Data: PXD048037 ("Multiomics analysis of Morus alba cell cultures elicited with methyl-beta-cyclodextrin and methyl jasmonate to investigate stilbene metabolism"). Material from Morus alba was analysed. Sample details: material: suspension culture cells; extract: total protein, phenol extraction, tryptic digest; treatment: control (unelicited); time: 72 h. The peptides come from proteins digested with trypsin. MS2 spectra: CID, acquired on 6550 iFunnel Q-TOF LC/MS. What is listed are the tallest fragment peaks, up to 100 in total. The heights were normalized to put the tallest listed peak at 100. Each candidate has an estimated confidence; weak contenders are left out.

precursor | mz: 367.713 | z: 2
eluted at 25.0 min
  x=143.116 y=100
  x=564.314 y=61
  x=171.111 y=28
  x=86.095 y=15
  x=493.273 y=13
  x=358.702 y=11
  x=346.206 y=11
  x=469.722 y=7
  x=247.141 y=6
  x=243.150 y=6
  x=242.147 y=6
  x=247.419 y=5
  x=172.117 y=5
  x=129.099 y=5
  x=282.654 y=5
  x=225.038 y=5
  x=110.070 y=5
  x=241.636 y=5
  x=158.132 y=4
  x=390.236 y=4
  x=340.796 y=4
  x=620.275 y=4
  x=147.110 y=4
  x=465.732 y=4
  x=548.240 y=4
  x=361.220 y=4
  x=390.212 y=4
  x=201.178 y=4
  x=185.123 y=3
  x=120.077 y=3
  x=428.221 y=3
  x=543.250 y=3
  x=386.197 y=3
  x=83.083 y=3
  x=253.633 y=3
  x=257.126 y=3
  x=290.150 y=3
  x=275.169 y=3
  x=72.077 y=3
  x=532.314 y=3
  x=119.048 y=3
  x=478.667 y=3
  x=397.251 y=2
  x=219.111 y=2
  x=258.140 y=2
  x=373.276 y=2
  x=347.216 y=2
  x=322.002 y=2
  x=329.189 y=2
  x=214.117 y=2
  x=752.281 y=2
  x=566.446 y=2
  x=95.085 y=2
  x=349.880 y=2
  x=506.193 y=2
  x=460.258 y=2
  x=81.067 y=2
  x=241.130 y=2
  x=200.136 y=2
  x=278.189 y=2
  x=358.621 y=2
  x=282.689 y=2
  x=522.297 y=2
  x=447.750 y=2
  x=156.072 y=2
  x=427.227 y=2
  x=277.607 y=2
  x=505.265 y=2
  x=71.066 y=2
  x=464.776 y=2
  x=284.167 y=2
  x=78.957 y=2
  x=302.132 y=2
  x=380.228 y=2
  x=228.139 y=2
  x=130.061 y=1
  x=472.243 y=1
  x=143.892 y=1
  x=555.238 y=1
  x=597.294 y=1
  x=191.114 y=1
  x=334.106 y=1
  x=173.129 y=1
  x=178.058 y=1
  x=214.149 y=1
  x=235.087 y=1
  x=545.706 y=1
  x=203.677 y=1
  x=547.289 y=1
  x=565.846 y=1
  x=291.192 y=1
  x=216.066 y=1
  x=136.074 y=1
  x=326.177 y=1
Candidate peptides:
1. GIAFAQK | about even, 45%
2. GLAFAQK | about even, 45%
Measured neutral mass: 733.411 Da
Assignments for the first candidate: 86.095 is Imm-L/I, 120.077 is Imm-F, 143.116 is a2, 147.110 is y1, 171.111 is b2, 219.111 is internal AF, 242.147 is b3, 247.141 is y4++, 258.140 is y2-NH3, 275.169 is y2, 282.654 is y5++, 290.150 is internal AFA, 346.206 is y3, 358.702 is parent-H2O++, 460.258 is b5, 493.273 is y4, 547.289 is y5-NH3, 564.314 is y5